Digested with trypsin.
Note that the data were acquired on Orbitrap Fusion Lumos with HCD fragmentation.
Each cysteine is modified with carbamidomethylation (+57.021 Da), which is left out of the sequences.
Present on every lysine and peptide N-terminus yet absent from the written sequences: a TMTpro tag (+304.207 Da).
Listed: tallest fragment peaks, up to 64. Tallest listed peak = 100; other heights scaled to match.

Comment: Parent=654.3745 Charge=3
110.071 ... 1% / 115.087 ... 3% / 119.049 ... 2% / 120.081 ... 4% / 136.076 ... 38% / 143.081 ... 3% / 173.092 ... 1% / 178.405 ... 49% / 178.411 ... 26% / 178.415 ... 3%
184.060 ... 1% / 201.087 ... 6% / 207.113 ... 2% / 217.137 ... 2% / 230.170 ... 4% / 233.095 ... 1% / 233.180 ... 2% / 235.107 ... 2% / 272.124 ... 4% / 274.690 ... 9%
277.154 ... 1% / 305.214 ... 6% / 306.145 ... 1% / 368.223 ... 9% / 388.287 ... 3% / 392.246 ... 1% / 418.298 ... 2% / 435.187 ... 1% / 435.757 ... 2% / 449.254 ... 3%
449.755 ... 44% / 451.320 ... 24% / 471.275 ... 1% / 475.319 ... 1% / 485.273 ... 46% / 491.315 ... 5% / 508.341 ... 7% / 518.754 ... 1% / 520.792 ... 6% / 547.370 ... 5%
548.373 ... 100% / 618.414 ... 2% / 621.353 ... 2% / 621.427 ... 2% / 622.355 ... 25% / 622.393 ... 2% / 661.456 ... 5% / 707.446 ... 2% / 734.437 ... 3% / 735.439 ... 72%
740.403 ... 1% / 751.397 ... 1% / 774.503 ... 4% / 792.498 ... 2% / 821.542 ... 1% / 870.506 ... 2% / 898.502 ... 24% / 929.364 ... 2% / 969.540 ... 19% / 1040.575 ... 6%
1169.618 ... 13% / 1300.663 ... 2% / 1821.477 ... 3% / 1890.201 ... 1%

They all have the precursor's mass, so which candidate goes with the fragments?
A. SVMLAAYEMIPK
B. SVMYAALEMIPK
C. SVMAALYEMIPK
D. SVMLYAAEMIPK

Answer D: SVMLYAAEMIPK. Count of matched b and y ions: 12 for A, 11 for B, 11 for C and 14 for D.

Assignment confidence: confident
Annotated peaks: y2 (548.37), b4 (735.44), Imm-Y (136.08), b3 (622.36), b5 (898.50), y1 (451.32), b6 (969.54), b8 (1169.62), y2 2+ (274.69), b7 (1040.58), tag ion (305.21), AE internal (201.09), y3 (661.46), b2 (491.32), AAE internal (272.12), AA internal (143.08), AA-CO internal (115.09), a4 (707.45), y4 (792.50), a5 (870.51), YA internal (235.11), b9 (1300.66), YA-CO internal (207.11), b1 (392.25), YAA internal (306.15), AE-CO internal (173.09), YAAE internal (435.19), LY internal (277.15)